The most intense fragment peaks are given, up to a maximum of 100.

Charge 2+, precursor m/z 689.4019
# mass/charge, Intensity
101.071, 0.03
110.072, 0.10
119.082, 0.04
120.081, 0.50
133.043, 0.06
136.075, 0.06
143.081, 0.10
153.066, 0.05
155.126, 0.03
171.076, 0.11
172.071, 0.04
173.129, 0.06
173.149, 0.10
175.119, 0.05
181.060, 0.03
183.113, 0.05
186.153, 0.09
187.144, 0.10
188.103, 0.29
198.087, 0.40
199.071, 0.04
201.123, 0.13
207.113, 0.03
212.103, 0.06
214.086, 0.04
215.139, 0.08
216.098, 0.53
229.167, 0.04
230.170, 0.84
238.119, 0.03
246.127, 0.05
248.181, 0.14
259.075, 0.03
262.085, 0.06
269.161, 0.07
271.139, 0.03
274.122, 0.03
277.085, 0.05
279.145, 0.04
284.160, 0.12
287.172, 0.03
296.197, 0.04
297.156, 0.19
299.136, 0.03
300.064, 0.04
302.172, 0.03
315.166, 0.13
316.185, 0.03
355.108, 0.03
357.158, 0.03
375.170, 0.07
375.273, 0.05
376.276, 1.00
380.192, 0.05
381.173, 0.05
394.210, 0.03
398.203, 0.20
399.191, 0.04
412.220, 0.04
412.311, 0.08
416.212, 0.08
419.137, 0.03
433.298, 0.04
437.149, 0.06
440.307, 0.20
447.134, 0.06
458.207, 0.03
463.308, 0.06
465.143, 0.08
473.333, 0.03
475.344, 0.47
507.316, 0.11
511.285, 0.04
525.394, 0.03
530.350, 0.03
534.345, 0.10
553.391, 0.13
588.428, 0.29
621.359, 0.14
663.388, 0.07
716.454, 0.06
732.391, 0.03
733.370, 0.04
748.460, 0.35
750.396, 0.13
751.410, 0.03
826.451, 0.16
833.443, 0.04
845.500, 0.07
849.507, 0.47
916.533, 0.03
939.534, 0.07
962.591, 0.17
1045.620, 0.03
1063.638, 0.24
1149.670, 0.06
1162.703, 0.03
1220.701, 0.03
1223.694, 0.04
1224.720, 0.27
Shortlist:
#1 NTVTLTC(cam)LVK(tmt) (0.99)
Error: -0.6 ppm
Intensity explained: 60%
Precursor neutral mass: 1376.789 Da
Matched peaks:
376.28 → y1
475.34 → y2
588.43 → y3
748.46 → y4
849.51 → y5
962.59 → y6
1063.64 → y7
1162.70 → y8
216.10 → b2
315.17 → b3
416.21 → b4
1045.62 → y7-H2O
198.09 → b2-H2O
199.07 → b2-NH3
297.16 → b3-H2O
398.20 → b4-H2O
399.19 → b4-NH3
511.29 → b5-H2O
188.10 → a2
287.17 → a3
173.13 → internal TV-CO
183.11 → internal TV-H2O
187.14 → internal TL-CO
201.12 → internal TV
215.14 → internal TL
246.13 → internal C(cam)L-CO
262.09 → internal TC(cam)
274.12 → internal C(cam)L
284.16 → internal TVT-H2O
302.17 → internal TVT
316.19 → internal TLT
357.16 → internal LTC(cam)-H2O
375.17 → internal LTC(cam)
133.04 → C(cam) immonium
230.17 → cleaved tag

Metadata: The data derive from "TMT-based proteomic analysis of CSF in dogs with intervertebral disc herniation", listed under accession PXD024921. The sample originates from Canis lupus familiaris. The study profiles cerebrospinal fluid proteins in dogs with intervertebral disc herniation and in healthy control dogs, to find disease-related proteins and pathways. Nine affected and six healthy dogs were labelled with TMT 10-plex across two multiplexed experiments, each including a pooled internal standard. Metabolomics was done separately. Sample conditions: material: cerebrospinal fluid; multiplexed groups: intervertebral disc herniation and healthy control, with pooled internal standard. enzyme=trypsin. Mass spectrometer: Q Exactive Plus.